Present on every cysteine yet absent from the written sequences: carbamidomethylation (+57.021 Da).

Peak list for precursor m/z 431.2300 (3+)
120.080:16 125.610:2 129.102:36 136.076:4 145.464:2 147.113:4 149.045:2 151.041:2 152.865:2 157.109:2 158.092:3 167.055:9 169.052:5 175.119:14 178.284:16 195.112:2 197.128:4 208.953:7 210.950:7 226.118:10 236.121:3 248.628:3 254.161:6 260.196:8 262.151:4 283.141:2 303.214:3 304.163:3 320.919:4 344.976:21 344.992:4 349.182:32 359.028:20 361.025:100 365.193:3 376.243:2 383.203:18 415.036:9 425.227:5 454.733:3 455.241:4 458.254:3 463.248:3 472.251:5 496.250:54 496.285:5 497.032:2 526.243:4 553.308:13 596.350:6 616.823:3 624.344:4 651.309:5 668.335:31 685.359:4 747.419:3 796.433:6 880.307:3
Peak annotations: 175.119 is y1, 262.151 is y2, 349.182 is y3, 496.250 is y4, 248.628 is y4++, 624.344 is y5, 455.241 is y8++, 254.161 is b2, 383.203 is b3, 496.285 is b4, 553.308 is b5, 668.335 is b6, 796.433 is b7, 472.251 is b8++, 157.109 is y1-H2O, 158.092 is y1-NH3, 304.163 is y5-NH3++, 365.193 is b3-H2O, 651.309 is b6-NH3, 463.248 is b8-H2O++, 425.227 is prec-H2O+++, 120.080 is Imm-F
Match: RPEIGDKFSSR
Est. probability: 0.99
Could also be: none close
Theoretical neutral mass: 1290.6680 Da
Matched intensity: 43%
Backbone bonds with an ion: 9 of 10
Protein: DNA-directed RNA polymerase III subunit RPC2 (POLR3B, Q9NW08)
Residues: 890-900
Protein's organism: Homo sapiens

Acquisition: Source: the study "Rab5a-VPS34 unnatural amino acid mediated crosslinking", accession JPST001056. The biological material was derived from Homo sapiens. Experimental condition: material: SDS-PAGE gel band of crosslinked product (~126 kDa); treatment: crosslinking with Rab5a(Q79L)-GTP carrying BrCO6K at position 84; crosslinking partner: VPS34 complex II. Protease used: trypsin. Spectra from Orbitrap Fusion Lumos.